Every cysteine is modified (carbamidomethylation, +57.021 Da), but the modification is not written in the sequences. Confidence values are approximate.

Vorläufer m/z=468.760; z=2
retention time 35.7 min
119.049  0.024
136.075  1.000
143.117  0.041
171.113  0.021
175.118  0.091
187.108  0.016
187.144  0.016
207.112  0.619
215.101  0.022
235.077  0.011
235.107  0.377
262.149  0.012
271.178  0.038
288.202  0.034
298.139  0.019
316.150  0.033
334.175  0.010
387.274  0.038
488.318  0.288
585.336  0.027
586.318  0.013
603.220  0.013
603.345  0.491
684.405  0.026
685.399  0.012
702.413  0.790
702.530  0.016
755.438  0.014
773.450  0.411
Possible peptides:
1) YAVDTVLR - 99%
Modified residues: none | Molecular formula: C42H69N11O13 | Calculated monoisotopic mass: 935.5076 Da | Matched intensity: 98% | Bonds covered: 7 of 7 | From protein: Brevican core protein (Bcan, Q61361) | Residues: 810-817 | Precursor neutral mass: 935.505 Da
Annotation: 136.075 imm Y; 143.117 internal-AV-CO; 171.113 internal-AV; 175.118 y1; 187.108 internal-VD-CO; 207.112 a2; 215.101 internal-VD; 235.107 b2; 271.178 y2-NH3; 288.202 y2; 298.139 internal-VDT-H2O; 316.150 internal-VDT; 334.175 b3; 387.274 y3; 488.318 y4; 585.336 y5-H2O; 586.318 y5-NH3; 603.345 y5; 684.405 y6-H2O; 702.413 y6; 755.438 y7-H2O; 773.450 y7

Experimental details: Species in the dataset: Homo sapiens and Mus musculus. Experimental condition: strain: C57BL/6; material: cerebellum; genotype: wild type; extract: whole tissue lysate (8 M urea); method: Orbitrap Exploris 480. Peptides were produced with trypsin as the protease. Fragmentation was carried out by HCD.